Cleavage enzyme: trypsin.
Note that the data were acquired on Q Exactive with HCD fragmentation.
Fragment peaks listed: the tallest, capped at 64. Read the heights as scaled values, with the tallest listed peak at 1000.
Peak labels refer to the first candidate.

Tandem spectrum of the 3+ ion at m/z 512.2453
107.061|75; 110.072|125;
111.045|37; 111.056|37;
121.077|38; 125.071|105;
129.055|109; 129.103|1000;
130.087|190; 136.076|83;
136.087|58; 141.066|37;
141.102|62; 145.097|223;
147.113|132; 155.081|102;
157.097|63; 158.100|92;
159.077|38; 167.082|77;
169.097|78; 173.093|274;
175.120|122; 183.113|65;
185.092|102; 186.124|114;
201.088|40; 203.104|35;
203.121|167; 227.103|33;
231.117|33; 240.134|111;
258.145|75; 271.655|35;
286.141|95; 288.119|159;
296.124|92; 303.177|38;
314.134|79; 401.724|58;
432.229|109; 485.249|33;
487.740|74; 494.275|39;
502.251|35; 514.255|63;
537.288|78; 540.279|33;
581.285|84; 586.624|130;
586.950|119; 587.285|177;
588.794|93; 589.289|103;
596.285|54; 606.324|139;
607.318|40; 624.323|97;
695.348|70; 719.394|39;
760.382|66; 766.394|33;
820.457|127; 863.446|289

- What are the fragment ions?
  175.120  y1+
303.177  y2+
537.288  y4+
624.323  y5+
695.348  y6+
766.394  y7+
863.446  y8+
432.229  y8++
588.794  y11++
173.093  b2+
288.119  b3+
487.740  y9-H2O++
155.081  b2-H2O+
145.097  a2+
240.134  internal-PAA
296.124  internal-PSE-H2O
314.134  internal-PSE
110.072  H immonium

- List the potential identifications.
  TADAPSEPAASPHQR
Match confidence: 99%

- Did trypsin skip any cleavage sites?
  It has none.